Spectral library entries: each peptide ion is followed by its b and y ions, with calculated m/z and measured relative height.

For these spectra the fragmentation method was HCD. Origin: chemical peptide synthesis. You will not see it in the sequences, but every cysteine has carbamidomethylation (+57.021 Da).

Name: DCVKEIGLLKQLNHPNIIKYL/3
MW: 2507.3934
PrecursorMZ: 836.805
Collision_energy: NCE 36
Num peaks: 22
132.1019 7 y1
276.0649 100 b2
295.1652 53 y2
375.1333 23 b3
423.2602 37 y3
503.2282 4 b4
536.3442 4 y4
556.3166 3 y9^2
632.2708 41 b5
642.8527 4 b11^2
745.3549 18 b6
824.9456 15 b14^2
860.5240 9 y7
873.4720 4 b15^2
915.4604 9 b8
930.4935 13 b16^2
987.0355 8 b17^2
997.5829 3 y8
1028.5444 8 b9
1043.5775 9 b18^2
1111.6259 4 y9
1224.7100 3 y10

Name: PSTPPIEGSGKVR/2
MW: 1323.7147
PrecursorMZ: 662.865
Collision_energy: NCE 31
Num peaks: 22
175.1190 2 y1
185.0921 3 b2
274.1874 1 y2
286.1397 5 b3
383.1925 1 b4
423.2456 1 y8^2
459.3038 1 y4
471.7720 9 y9^2
520.2984 100 y10^2
546.3358 1 y5
570.8222 10 y11^2
593.3293 1 b6
603.3573 6 y6
614.3383 1 y12^2
722.3719 1 b7
732.3999 5 y7
845.4839 3 y8
942.5367 17 y9
1039.5895 23 y10
1140.6372 2 y11
1150.6102 1 b12
1227.6692 3 y12

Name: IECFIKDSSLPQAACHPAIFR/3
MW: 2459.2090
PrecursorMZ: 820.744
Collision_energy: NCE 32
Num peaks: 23
175.1190 29 y1
243.1339 28 b2
322.1874 9 y2
403.1646 37 b3
450.7291 10 y7^2
521.7662 14 y9^2
550.2330 15 b4
603.3613 100 y5
634.3218 59 y11^2
645.8235 9 b11^2
791.4120 10 b6
899.4568 24 y16^2
900.4509 49 y7
906.4390 11 b7
955.9989 10 y17^2
971.4880 43 y8
1029.5331 12 y18^2
1042.5251 42 y9
1080.5031 14 b9
1109.5485 10 y19^2
1170.5836 18 y10
1193.5870 12 b10
1267.6365 45 y11